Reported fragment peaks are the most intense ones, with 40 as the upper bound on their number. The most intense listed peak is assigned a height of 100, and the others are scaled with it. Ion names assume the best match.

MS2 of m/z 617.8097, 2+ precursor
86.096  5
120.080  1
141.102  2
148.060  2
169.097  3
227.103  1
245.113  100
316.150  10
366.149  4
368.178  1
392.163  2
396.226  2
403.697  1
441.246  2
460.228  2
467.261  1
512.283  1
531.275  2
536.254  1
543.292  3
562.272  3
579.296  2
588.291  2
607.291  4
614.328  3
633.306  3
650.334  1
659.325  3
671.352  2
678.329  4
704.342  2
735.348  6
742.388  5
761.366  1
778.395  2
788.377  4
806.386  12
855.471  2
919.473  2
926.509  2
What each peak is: y2 245.113; b9 806.386; y3 316.150; b8 735.348; b9-64 742.388; immonium L/I 86.096; b3 366.149; b6 607.291; b7 678.329; b9-18 788.377; b6-64 543.292; b7-64 614.328; internal AP 169.097; b8-64 671.352; y1 148.060; b10 919.473; b11-64 926.509; a9 778.395; b10-64 855.471; internal AP-28 141.102; a6 579.296; b5 536.254; immonium F 120.080; y2-18 227.103; a7 650.334
Proposed sequence: FAM(ox)LGAAGAIAPE (prob. 99%)
PTMs: oxidation on M3 | Chemical formula: C55H87N13O17S | Matched intensity: 87% | Bond coverage: 9 of 12 | Residues the ladder does not order: F1-M3, L4-G5

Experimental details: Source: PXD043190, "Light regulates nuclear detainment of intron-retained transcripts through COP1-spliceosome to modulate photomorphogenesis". The sample originates from Arabidopsis thaliana. The sample: genotype: DCS3 overexpression (HA tag); treatment: immunoprecipitation bait DCS3 (HA tag). Digested with trypsin. The instrument in this experiment was Orbitrap Fusion; ions were fragmented by HCD.